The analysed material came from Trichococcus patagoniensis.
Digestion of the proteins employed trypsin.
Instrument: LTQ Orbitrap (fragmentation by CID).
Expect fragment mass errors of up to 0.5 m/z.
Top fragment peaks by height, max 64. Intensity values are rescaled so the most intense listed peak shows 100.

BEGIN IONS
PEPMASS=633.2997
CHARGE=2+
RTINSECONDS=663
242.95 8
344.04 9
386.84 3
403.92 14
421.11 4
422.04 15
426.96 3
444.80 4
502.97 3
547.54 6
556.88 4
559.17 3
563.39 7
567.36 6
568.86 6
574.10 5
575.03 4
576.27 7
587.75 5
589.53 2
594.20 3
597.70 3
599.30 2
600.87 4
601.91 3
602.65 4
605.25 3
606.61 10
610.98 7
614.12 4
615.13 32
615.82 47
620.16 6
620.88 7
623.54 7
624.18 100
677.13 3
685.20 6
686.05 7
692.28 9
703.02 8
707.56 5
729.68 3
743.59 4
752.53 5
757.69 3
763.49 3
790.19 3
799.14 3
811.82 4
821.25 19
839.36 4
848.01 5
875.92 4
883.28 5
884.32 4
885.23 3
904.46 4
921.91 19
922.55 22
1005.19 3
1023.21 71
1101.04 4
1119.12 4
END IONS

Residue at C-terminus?
That is lysine (K).

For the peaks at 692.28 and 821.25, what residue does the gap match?
The residue matching the gap of 128.97 is glutamate (E), residue mass 129.04.

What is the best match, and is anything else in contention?
NGATTEESDTIK
Estimated confidence: 0.99
Other contenders: -

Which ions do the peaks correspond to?
b3 242.95
b4 344.04
b5-H2O 426.96
y5 563.39
b6 574.10
precursor-H2O++ 624.18
b7-H2O 685.20
b7-NH3 686.05
y6 692.28
b7 703.02
b8 790.19
y7 821.25
y8 922.55
y9 1023.21

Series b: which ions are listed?
b3, b4, b6, b7 and b8.

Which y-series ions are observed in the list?
y5, y6, y7, y8 and y9.